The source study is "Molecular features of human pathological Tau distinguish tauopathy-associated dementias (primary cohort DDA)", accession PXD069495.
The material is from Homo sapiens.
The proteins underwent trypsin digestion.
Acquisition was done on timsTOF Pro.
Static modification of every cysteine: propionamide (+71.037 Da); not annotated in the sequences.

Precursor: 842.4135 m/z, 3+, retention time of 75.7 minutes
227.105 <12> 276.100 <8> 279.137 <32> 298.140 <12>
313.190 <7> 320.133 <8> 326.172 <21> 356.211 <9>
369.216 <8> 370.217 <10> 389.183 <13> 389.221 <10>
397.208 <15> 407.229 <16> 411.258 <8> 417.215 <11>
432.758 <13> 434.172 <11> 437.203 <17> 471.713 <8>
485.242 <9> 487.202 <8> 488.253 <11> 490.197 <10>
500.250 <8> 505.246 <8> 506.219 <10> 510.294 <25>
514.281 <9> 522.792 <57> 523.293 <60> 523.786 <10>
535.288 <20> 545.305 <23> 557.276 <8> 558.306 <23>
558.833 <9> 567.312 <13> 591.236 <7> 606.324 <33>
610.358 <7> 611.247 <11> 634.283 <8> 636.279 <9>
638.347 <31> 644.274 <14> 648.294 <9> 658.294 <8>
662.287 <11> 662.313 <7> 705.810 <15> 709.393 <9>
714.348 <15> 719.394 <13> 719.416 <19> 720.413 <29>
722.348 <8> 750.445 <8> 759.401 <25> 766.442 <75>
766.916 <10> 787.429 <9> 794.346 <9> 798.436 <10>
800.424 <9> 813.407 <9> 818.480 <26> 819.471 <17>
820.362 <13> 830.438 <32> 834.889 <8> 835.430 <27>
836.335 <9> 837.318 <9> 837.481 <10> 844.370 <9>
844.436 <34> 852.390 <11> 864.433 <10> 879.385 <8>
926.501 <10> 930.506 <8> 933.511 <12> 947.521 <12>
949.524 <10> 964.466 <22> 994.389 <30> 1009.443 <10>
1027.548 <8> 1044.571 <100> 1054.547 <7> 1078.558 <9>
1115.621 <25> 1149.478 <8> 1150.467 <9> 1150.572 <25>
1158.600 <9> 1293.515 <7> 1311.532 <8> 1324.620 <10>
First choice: GDVMSTACGTPGYVAPEVLAQKPY [almost certain]
Mass error: +8.3 ppm
Backbone bonds with an ion: 15 of 23
From protein: Calcium/calmodulin-dependent protein kinase type 1D (CAMK1D, Q8IU85)
Location: 175-198
Organism: Homo sapiens
Precursor neutral mass: 2524.219 Da
Termini: one end was not made by the enzyme
Residues whose order the peaks leave open: G1-S5, G9-T10, P11-Y13, P23-Y24
Labelled peaks: 279.137: y2, 407.229: y3, 535.288: y4, 606.324: y5, 719.416: y6, 818.480: y7, 947.521: y8, 1044.571: y9, 522.792: y9 2+, 1115.621: y10, 558.306: y10 2+, 490.197: b5, 591.236: b6, 662.287: b7, 836.335: b8, 994.389: b10, 1311.532: b13, 389.221: y3-H2O, 930.506: y8-NH3, 1027.548: y9-NH3, 514.281: y9-NH3 2+, 644.274: b7-H2O, 1293.515: b13-H2O, 634.283: a7, 298.140: int APE, 313.190: int LAQ, 326.172: int PEV, 397.208: int VAPE, 417.215: int PGYV, 434.172: int STAC, 488.253: int PGYVA, 510.294: int PEVLA, 638.347: int PEVLAQ, 523.293: y9 2+ iso1